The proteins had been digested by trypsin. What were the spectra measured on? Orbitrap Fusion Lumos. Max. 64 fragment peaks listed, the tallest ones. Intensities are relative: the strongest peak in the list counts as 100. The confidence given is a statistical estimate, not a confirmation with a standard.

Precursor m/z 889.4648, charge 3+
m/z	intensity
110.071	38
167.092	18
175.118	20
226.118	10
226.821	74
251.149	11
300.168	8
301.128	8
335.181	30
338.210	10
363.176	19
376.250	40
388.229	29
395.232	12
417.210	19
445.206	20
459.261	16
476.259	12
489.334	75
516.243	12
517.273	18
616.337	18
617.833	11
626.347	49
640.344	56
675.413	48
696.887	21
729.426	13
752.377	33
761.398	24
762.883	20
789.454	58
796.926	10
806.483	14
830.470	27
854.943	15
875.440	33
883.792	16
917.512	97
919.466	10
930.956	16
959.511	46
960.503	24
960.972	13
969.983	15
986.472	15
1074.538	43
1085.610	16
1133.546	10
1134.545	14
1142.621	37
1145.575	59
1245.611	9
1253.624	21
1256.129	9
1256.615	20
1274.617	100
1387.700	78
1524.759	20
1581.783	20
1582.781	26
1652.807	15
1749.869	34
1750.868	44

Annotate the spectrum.
110.071 -> imm(H), 175.118 -> y1, 226.118 -> QP internal, 251.149 -> HL internal, 300.168 -> y3-NH3, 301.128 -> WN internal, 363.176 -> PAGH internal, 376.250 -> b1, 388.229 -> y4, 476.259 -> PAGHL internal, 489.334 -> b2, 517.273 -> y5, 616.337 -> y6, 640.344 -> b9++, 675.413 -> b3, 696.887 -> b10++, 729.426 -> y7, 762.883 -> y14++, 789.454 -> b4, 796.926 -> b12++, 830.470 -> y8, 875.440 -> y17++, 883.792 -> p-NH3+++, 917.512 -> b5, 930.956 -> y18-NH3++, 959.511 -> y9, 960.972 -> b15-NH3++, 1074.538 -> y10, 1085.610 -> b7, 1142.621 -> b8, 1145.575 -> y11, 1256.615 -> y12-H2O, 1274.617 -> y12, 1387.700 -> y13, 1524.759 -> y14, 1581.783 -> y15, 1582.781 -> y15 13C, 1652.807 -> y16, 1749.869 -> y17, 1750.868 -> y17 13C

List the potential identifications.
[TMTpro]-ALWNQPAGHLEADETLVEAAAR
Estimated probability: 99%

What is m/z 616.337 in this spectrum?
m/z 616.337 corresponds to y6, i.e. the last 6 residues (VEAAAR), charge 1+.

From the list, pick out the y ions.
y1, y4, y5, y6, y7, y8, y9, y10, y11, y12, y13, y14, y15, y16 and y17.

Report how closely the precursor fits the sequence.
The theoretical value, m/z 889.4668, yields a relative error of -2.2 ppm.

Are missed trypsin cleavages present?
Missed sites: 0.